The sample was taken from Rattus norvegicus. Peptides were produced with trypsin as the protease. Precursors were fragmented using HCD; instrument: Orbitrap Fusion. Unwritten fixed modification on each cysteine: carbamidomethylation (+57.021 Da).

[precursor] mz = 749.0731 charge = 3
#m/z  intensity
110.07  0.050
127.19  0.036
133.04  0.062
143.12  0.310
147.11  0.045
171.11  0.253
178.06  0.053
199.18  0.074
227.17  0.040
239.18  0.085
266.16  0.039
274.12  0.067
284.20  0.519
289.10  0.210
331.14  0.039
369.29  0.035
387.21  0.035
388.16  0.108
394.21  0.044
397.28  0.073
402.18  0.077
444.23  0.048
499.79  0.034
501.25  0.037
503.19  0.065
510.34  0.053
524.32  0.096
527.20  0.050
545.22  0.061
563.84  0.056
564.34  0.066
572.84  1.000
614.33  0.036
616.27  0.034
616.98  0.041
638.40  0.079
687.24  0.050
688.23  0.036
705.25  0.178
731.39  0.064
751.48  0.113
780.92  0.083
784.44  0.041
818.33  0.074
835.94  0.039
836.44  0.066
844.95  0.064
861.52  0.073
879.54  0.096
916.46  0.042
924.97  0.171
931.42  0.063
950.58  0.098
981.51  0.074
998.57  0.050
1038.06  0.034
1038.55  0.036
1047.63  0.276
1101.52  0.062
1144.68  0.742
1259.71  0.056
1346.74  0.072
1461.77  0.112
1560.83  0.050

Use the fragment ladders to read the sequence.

Precursor m/z = 749.0731, charge = 3+, neutral mass = 2244.197 Da.

Start at 19.018 (water plus a proton) and follow the y series from the C-terminus:
y1 147.11: +128.09 = K
y ion 510.34: +363.23 = a gap that this step does not resolve
y ion 638.40: +128.06 = Q
y ion 751.48: +113.08 = L/I
y ion 879.54: +128.06 = Q
y ion 950.58: +71.04 = A
y ion 1047.63: +97.05 = P
y ion 1144.68: +97.05 = P
y ion 1259.71: +115.03 = D
y ion 1346.74: +87.03 = S
y ion 1461.77: +115.03 = D
y ion 1560.83: +99.06 = V
Delta (MH+ - last y): 684.37 = a gap that this step does not resolve

Reading from the N-terminal end, the b series starts at a proton (1.007):
b2 171.11: +170.10 = possibly A + V, or G + L/I
b3 284.20: +113.09 = L/I
b4 397.28: +113.08 = L/I
b ion 784.44: +387.16 = a gap that this step does not resolve
b ion 1101.52: +317.08 = a gap that this step does not resolve

b 397.28 plus y 1560.83 differs from the neutral mass plus two protons by 288.10 = possibly C(+57.02) + Q

What the steps support is (170.10 Da)LL(288.10 Da)VDSDPPAQLQ(363.23 Da)K; they leave the rest open. Each L may be isoleucine.

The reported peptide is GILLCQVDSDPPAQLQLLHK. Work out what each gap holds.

The gap of 170.10 is GI, calculated 170.106.
The gap of 288.10 is C[+57.0215]Q, calculated 288.089.
The gap of 363.23 is LLH, calculated 363.227.
The whole peptide comes to 2244.194 Da, against 2244.197 measured.

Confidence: very strong, 99%
Ion assignments: imm H at 110.07; imm C(cam) at 133.04; a2 at 143.12; y1 at 147.11; b2 at 171.11; internal IL-CO at 199.18; internal IL at 227.17; internal LC at 274.12; b3 at 284.20; internal CQ at 289.10; a4 at 369.29; internal LLC at 387.21; internal CQV at 388.16; internal PPAQ at 394.21; b4 at 397.28; internal LCQ at 402.18; internal LCQV at 501.25; internal CQVD at 503.19; y4 at 510.34; y9 2+ at 524.32; y10-NH3 2+ at 564.34; y10 2+ at 572.84; y5 at 638.40; y13 2+ at 731.39; y6 at 751.48; y14 2+ at 780.92; b7 at 784.44; y15-H2O 2+ at 835.94; y15-NH3 2+ at 836.44; y15 2+ at 844.95; y7 at 879.54; y16-NH3 2+ at 916.46; y16 2+ at 924.97; y8 at 950.58; y17 2+ at 981.51; y9 at 1047.63; b10 at 1101.52; y10 at 1144.68; y11 at 1259.71; y12 at 1346.74; y13 at 1461.77; y14 at 1560.83